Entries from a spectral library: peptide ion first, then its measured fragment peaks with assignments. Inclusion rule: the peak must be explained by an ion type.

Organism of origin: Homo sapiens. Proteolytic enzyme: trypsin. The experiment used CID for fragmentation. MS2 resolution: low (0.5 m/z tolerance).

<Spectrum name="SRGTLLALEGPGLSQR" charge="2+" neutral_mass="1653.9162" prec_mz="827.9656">
<mz>628.56 657.61 696.52 697.54 699.60 714.48 715.47 812.72 813.61 819.17 843.58 941.62 942.65 956.67 1027.71 1028.77 1140.82 1411.97 1412.97</mz>
<i>141 121 133 162 168 999 370 325 200 846 135 678 335 195 301 114 126 216 115</i>
<ann>"b6" "y6" "y7-18" "y7-17 or y14-18^2+" "b7" "y7" "y7 M+1" "b8" "b8 M+1" "precursor-18^2+" "y8" "b9" "b9 M+1" "y9" "y10" "y10 M+1" "y11" "y14" "y14 M+1"</ann>
</Spectrum>
Match probability: 99%